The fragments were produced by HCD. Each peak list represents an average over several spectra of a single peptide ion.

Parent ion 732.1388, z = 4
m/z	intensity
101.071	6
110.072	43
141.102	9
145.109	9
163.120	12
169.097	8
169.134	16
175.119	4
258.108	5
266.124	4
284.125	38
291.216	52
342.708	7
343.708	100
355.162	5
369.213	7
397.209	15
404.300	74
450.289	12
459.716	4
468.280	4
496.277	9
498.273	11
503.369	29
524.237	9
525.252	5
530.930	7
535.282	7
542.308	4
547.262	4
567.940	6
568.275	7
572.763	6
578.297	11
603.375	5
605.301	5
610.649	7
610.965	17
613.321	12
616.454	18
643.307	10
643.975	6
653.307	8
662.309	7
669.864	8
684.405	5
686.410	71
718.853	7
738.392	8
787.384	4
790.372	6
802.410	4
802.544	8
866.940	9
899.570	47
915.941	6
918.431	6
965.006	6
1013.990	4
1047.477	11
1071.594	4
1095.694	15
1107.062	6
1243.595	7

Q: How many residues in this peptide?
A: A total of 22 residues.

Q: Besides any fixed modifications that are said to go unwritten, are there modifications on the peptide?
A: Yes, the peptide bears an iTRAQ 4-plex tag on the N-terminus, an iTRAQ 4-plex tag on K3, phosphorylation on T4 and an iTRAQ 4-plex tag on K22.

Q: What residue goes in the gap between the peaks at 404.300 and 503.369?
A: A difference of 99.069 is observed; it matches valine (V), residue mass 99.068.

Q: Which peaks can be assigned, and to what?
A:
- 291.216: y1 +K[+144.1021]
- 404.300: y2 +L
- 503.369: y3 +V
- 616.454: y4 +L
- 899.570: y7 +PAD
- 450.289: y7(2+)
- 1095.694: y9 +PV
- 1071.594: y18(2+)
- 603.375: b3 +[+144.1021]-GEK[+144.1021]
- 547.262: b7(2+)
- 662.309: b9(2+) +TE
- 718.853: b10(2+) +L
- 787.384: b11(2+) +H
- 525.252: b11(3+)
- 567.940: b12(3+) +Q
- 915.941: b13(2+) +E
- 610.965: b13(3+)
- 643.307: b14(3+) +P
- 1013.990: b15(2+) +V
- 686.410: b4-H3PO4
- 343.708: b4-H3PO4(2+)
- 498.273: b7-H3PO4(2+)
- 613.321: b9-H3PO4(2+)
- 653.307: b9-H2O(2+)
- 669.864: b10-H3PO4(2+)
- 738.392: b11-H3PO4(2+)
- 802.410: b12-H3PO4(2+)
- 866.940: b13-H3PO4(2+)
- 965.006: b15-H3PO4(2+)
- 141.102: int. PA-CO
- 169.097: int. PA
- 258.108: int. QE
- 266.124: int. HQ
- 284.125: int. PAD
- 355.162: int. QEP
- 397.209: int. PADL
- 496.277: int. PADLV
- 101.071: imm(Q)
- 110.072: imm(H)
- 145.109: tag ion
- 568.275: b12(3+) isotope

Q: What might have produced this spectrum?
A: [+144.1021]-GEK[+144.1021]T[+79.9663]PPDTELHQEPVPADLVLK[+144.1021]
Estimated probability: 0.99

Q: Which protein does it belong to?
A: FYVE and coiled-coil domain-containing protein 1 (Fyco1, Q8VDC1), residues 369 to 390.